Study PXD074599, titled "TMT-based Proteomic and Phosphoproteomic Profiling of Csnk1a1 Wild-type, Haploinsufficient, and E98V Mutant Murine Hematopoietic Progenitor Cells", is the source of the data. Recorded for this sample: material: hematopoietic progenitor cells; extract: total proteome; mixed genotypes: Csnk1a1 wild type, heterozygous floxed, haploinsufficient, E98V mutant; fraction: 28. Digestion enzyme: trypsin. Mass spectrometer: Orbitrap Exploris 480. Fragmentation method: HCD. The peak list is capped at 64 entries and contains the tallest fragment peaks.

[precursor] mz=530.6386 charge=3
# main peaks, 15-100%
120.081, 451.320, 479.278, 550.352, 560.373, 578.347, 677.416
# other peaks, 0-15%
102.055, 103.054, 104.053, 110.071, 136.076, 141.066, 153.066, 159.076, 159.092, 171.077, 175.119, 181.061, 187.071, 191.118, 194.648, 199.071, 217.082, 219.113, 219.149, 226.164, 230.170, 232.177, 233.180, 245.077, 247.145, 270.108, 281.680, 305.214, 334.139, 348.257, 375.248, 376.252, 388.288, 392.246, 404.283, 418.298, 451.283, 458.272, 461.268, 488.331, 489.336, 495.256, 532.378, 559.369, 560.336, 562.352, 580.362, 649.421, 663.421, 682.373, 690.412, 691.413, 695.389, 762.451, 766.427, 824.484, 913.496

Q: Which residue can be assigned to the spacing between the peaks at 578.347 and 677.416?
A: A residue mass of 99.068, that of valine (V), matches the observed gap of 99.069.

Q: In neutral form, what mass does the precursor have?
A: 1588.894 Da; that is (m/z − 1.00728) times 3.

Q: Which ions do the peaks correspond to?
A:
451.32,y1+
226.16,y1++
580.36,y2+
695.39,y3+
766.43,y4+
913.50,y5+
392.25,b1+
479.28,b2+
578.35,b3+
677.42,b4+
824.48,b5+
562.35,y2-H2O+
281.68,y2-H2O++
461.27,b2-H2O+
560.34,b3-H2O+
451.28,a2+
550.35,a3+
649.42,a4+
159.08,int. AD-CO
187.07,int. AD
191.12,int. FA-CO
217.08,int. DE-CO
219.11,int. FA
219.15,int. VF-CO
245.08,int. DE
247.15,int. VF
334.14,int. FAD
102.06,imm. E
120.08,imm. F
305.21,intact tag

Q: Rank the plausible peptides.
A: {"[TMTpro]-SSVVFADEK[TMTpro]": "99%"}

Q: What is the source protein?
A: Dedicator of cytokinesis protein 2 (Dock2, Q8C3J5), residues 1703 to 1711.

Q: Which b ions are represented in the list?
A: b1, b2, b3, b4 and b5.

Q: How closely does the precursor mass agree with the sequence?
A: Theory gives m/z 530.6392; the error is then -1.1 ppm.

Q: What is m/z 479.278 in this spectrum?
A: m/z 479.278, ion b2+, the first 2 residues (SS), charge 1+.